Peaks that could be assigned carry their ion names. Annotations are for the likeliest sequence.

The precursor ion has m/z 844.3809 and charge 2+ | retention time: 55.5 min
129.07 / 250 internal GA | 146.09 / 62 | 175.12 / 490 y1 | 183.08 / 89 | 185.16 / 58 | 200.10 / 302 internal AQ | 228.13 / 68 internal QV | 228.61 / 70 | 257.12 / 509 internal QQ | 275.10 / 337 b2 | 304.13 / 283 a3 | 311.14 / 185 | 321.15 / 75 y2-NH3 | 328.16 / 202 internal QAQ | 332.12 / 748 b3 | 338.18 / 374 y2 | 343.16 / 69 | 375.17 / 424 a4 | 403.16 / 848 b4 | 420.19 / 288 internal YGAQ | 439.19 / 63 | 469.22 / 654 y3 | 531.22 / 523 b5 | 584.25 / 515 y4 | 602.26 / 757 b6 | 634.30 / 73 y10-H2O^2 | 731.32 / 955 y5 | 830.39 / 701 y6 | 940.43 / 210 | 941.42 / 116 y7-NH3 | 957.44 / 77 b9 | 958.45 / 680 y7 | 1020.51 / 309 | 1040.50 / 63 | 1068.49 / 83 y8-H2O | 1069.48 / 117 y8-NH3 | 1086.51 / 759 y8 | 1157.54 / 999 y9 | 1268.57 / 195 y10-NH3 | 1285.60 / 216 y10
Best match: [Gln->pyro-Glu]-QYGAQAQQVFDMYR (99%)
Modified residues: cyclisation to pyroglutamate on the N-terminus
Intensity explained: 91%
Bonds covered: 12 of 13
Protein: Trigger factor (tig, B8GX17)
Protein positions: 389-402
Organism: Caulobacter vibrioides

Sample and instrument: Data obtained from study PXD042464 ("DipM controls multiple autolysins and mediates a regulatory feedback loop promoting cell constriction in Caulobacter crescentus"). Source species: Caulobacter vibrioides. The sample: strain: NA1000 derivative; material: cells; extract: anti-FLAG co-immunoprecipitation after formaldehyde crosslinking. The peptides come from proteins digested with trypsin. Run on Q Exactive Plus, fragmented with HCD.